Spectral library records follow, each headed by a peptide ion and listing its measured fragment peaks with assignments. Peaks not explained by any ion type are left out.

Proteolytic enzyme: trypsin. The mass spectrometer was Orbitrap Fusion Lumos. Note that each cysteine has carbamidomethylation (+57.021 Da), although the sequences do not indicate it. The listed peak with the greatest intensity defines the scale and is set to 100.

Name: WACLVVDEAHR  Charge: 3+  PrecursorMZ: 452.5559
- 627.283 | 100 = y5
- 726.351 | 87 = y6
- 159.091 | 57 = imm W
- 825.420 | 54 = y7
- 512.258 | 51 = y4
- 246.127 | 37 = CL-CO internal
- 383.214 | 34 = y3
- 175.118 | 33 = y1
- 232.075 | 23 = AC internal
- 274.122 | 21 = CL internal
- 418.155 | 19 = b3
- 938.503 | 17 = y8
- 312.178 | 15 = y2
- 258.122 | 14 = b2
- 230.129 | 13 = a2
- 345.156 | 12 = ACL internal
- 110.071 | 9 = imm H
- 494.247 | 9 = y4-H2O
- 610.262 | 8 = y5-NH3
- 133.043 | 6 = imm C(cam)
- 247.626 | 6 = y4-H2O²⁺
- 373.190 | 5 = CLV internal
- 314.145 | 4 = y5²⁺
- 585.287 | 4 = y10²⁺
- 495.233 | 4 = y4-NH3
- 192.111 | 4 = y3²⁺
- 204.080 | 4 = AC-CO internal
- 102.055 | 3 = imm E
ID confidence: 0.99

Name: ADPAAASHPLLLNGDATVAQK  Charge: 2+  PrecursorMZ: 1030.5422
- 346.208 | 100 = y3
- 1339.755 | 91 = y13
- 426.197 | 86 = b5
- 240.134 | 80 = PAA internal
- 258.144 | 75 = y2-NH3
- 311.171 | 62 = PAAA internal
- 497.235 | 60 = b6
- 721.325 | 55 = b8
- 535.261 | 54 = PAAASH internal
- 584.266 | 49 = b7
- 693.331 | 47 = a8
- 355.161 | 45 = b4
- 169.097 | 43 = PA internal
- 257.160 | 43 = y2-H2O
- 1044.547 | 43 = b11
- 284.124 | 41 = b3
- 324.228 | 40 = PLL internal
- 703.315 | 40 = b8-H2O
- 147.113 | 39 = y1
- 1016.543 | 39 = y10
- 903.456 | 37 = y9
- 129.102 | 36 = y1-H2O
- 110.071 | 36 = imm H
- 617.362 | 34 = y6
- 1157.631 | 34 = b12
- 275.171 | 33 = y2
- 445.277 | 32 = y4
- 398.204 | 29 = a5
- 931.465 | 27 = b10
- 211.144 | 25 = PL internal
- 1322.733 | 25 = y13-NH3
- 1873.997 | 24 = y19
- 200.103 | 24 = AQ internal
- 789.407 | 24 = y8
- 566.255 | 23 = b7-H2O
- 546.323 | 23 = y5
- 1129.622 | 21 = y11
- 130.086 | 20 = y1-NH3
- 225.098 | 19 = SH internal
- 1328.688 | 18 = b14
- 141.102 | 17 = PA-CO internal
- 1271.673 | 17 = b13
- 1443.725 | 15 = b15
- 235.119 | 14 = HP internal
ID confidence: 0.99